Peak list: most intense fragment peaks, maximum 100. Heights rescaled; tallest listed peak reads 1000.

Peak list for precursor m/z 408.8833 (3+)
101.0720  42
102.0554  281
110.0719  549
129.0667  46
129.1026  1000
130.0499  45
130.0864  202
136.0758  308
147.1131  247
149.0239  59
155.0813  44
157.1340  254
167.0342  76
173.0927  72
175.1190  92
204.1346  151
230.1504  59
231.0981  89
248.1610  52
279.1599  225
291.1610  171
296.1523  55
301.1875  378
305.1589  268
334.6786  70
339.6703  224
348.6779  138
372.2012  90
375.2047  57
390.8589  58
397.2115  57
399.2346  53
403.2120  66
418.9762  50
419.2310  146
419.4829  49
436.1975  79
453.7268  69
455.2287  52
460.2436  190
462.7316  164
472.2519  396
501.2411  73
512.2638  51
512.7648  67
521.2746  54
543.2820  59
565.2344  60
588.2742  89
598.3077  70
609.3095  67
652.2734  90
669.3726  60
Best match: RLSDHSVEPGK 99%
PTMs: none
Monoisotopic mass: 1223.6258 Da
Mass error: +1.8 ppm
Matched intensity: 58%
Backbone bonds with an ion: 6 of 10
Precursor neutral mass: 1223.628 Da
Interpreted peaks:
  102.0554 imm(E)
  110.0719 imm(H)
  129.1026 y1-H2O
  130.0864 y1-NH3
  147.1131 y1
  155.0813 int(PG)
  204.1346 y2
  296.1523 b5-H2O++
  301.1875 y3
  305.1589 b5++
  339.6703 b6-H2O++
  348.6779 b6++
  403.2120 precursor-NH3+++
  453.7268 b8-H2O++
  455.2287 b4-NH3
  462.7316 b8++
  472.2519 b4
  609.3095 b5

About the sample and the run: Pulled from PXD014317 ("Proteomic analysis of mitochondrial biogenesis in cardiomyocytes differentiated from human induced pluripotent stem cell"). Species listed for the study: Homo sapiens and Mus musculus. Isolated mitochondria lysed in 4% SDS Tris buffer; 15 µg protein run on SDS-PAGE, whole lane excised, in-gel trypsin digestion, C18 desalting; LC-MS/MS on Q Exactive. Experimental condition: material: iPSC-derived cardiomyocytes; time: day 39 of differentiation; extract: mitochondria-enriched protein extract. The enzyme used for digestion was trypsin. The measurements were made on Q Exactive.